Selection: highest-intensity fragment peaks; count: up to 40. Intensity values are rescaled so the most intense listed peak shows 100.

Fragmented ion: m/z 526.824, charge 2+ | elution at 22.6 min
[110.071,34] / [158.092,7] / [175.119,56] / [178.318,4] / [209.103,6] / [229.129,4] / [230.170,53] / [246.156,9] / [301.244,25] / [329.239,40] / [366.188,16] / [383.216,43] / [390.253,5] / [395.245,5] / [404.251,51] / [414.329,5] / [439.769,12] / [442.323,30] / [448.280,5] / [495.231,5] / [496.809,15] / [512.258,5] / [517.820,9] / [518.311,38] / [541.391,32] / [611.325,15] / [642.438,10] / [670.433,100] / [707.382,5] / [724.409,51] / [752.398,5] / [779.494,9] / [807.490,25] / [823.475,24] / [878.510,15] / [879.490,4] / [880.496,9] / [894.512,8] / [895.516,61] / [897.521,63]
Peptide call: (+229.16)-VIVEHAR
Match probability: 0.99
Modified residues: a TMT 6/10/11-plex tag on the N-terminus
Chemical formula: C44[13C]4H82N13[15N]O12
Intensity explained: 76%
Bond coverage: 6 of 6
Measured neutral mass: 1051.633 Da
Residues whose order the peaks leave open: none
Annotated peaks: 670.433 -> b4, 175.119 -> y1, 230.170 -> intact tag, 724.409 -> y6, 404.251 -> b5^2+, 383.216 -> y3, 329.239 -> b1, 518.311 -> p-NH3^2+, 110.071 -> immonium H, 541.391 -> b3, 442.323 -> b2, 807.490 -> b5, 301.244 -> a1, 366.188 -> y3-NH3, 611.325 -> y5, 439.769 -> b6^2+, 642.438 -> a4, 779.494 -> a5, 517.820 -> p-H2O^2+, 246.156 -> y2, 158.092 -> y1-NH3, 209.103 -> int. HA, 414.329 -> a2, 707.382 -> y6-NH3, 512.258 -> y4, 495.231 -> y4-NH3, 395.245 -> b5-H2O^2+, 229.129 -> y2-NH3

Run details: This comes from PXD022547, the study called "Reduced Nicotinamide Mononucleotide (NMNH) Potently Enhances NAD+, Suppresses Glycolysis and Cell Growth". The specimen is from Homo sapiens. Peptides were generated by digestion with trypsin. Instrument used: Orbitrap Fusion Lumos. Fragmentation used: HCD.